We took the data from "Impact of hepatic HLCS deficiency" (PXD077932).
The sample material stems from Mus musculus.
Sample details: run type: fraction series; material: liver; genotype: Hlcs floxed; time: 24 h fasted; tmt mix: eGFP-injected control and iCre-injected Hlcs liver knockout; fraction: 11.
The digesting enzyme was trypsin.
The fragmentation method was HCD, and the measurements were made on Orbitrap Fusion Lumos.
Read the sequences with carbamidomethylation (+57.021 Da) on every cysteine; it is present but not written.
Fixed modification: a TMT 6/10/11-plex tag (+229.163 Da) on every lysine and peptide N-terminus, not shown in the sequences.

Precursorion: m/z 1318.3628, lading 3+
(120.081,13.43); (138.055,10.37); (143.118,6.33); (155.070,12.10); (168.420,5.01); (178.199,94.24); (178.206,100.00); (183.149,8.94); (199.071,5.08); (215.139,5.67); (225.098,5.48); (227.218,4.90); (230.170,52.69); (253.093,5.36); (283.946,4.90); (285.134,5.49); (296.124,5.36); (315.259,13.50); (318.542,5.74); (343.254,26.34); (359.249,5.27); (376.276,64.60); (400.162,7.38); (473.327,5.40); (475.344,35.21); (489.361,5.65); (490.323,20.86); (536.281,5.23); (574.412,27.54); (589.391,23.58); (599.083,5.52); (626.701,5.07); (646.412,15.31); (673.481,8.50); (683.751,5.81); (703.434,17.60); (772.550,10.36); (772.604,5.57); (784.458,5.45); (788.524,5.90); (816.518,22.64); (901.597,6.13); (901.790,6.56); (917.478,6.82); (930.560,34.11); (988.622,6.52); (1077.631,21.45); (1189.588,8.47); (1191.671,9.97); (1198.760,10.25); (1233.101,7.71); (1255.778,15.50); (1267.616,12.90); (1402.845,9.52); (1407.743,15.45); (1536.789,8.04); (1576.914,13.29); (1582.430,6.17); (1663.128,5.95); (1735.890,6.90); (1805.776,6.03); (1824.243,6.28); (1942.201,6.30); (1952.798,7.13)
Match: LFVGGLNFNTDEQALEDHFSSFGPISEVVVVK (prob. 99%)
Modifications: only the fixed ones | Monoisotopic mass: 3952.0664 Da | Precursor error: +0.0 ppm | Intensity explained: 58% | Organism: Mus musculus
Interpreted peaks: 120.081 imm. F, 225.098 DH-CO internal, 230.170 cleaved tag, 253.093 DH internal, 285.134 HF internal, 315.259 a1, 343.254 b1, 359.249 y1-NH3, 376.276 y1, 400.162 DHF internal, 475.344 y2, 490.323 b2, 574.412 y3, 589.391 b3, 646.412 b4, 673.481 y4, 703.434 b5, 772.550 y5, 788.524 a6, 816.518 b6, 901.597 y6, 930.560 b7, 988.622 y7, 1077.631 b8, 1191.671 b9, 1198.760 y9, 1255.778 y10, 1402.845 y11, 1407.743 b11, 1536.789 b12, 1576.914 y13, 1735.890 b14